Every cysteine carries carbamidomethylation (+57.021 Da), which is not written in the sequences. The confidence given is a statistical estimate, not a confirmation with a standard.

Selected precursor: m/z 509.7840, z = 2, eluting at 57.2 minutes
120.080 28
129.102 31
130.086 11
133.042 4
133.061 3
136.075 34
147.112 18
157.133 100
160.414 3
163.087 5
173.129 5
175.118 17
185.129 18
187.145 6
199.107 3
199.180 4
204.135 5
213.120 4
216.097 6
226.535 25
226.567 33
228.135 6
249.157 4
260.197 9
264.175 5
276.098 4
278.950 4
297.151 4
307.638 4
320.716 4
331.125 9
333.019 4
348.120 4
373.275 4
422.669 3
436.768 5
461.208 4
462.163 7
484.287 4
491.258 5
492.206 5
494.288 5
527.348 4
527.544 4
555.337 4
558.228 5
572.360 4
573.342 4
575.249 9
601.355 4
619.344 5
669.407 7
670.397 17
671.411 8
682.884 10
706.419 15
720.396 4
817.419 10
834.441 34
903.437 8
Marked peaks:
129.102  y1-H2O
130.086  y1-NH3
147.112  y1
157.133  a2
185.129  b2
260.197  y2
331.125  internal NTD
348.120  internal TDM
373.275  y3
461.208  internal TDML
462.163  internal NTDM
619.344  y5
720.396  y6
817.419  y7-NH3
834.441  y7
Candidate peptides: {"AINTDMLIK": "confident"}
Calculated monoisotopic mass: 1017.5529 Da
Bond coverage: 6 of 8
Source protein: ABC transporter substrate-binding protein (CBS1_02595, A0ABX5QQR4)
Protein's organism: Fervidobacterium changbaicum
Precursor neutral mass: 1017.553 Da
Peptide ends: one end was not made by the enzyme

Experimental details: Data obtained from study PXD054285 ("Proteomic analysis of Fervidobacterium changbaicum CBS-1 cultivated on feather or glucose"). Taxon: Fervidobacterium changbaicum. Comparative shotgun proteomics of the thermophilic bacterium Fervidobacterium changbaicum CBS-1 grown anaerobically on chicken feather or glucose as sole carbon source. Cellular proteome and exoproteome were analysed to find enzymes involved in feather keratin degradation. Sample details: strain: CBS-1; genome: CP026721. Proteolysis: trypsin. The mass spectrometer used for acquisition was Orbitrap Exploris 480.